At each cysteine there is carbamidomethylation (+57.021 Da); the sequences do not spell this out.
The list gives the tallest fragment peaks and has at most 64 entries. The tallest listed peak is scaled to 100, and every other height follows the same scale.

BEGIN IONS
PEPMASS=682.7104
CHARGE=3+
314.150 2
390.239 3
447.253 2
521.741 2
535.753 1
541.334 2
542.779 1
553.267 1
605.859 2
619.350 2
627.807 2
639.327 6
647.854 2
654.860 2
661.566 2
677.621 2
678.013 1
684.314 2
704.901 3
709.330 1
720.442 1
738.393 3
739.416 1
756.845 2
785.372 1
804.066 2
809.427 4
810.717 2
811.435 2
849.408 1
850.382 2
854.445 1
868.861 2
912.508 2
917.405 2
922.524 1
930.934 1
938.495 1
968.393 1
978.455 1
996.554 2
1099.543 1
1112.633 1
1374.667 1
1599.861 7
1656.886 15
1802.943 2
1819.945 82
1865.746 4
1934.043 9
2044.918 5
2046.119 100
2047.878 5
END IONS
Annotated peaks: y5+ at 639.327, y6+ at 738.393, y7+ at 809.427, y13+ at 1599.861, y14+ at 1656.886, y15+ at 1819.945, b3+ at 390.239, b4+ at 447.253, b10++ at 619.350, b11++ at 654.860, y15-NH3+ at 1802.943, b13-NH3++ at 739.416, precursor+ at 2046.119
Hits:
* ILYGPLHTK(hib)QAVSMFVR, 0.40
* none of these, 0.60
Precursor neutral mass: 2045.109 Da

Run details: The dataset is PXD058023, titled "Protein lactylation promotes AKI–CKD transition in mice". The sample was obtained from Mus musculus. Experimental condition: material: kidney. Protease used: trypsin. Recorded on timsTOF Pro. These are deconvoluted peaks, so an ion of higher charge, the precursor included, can appear at its 1+ m/z.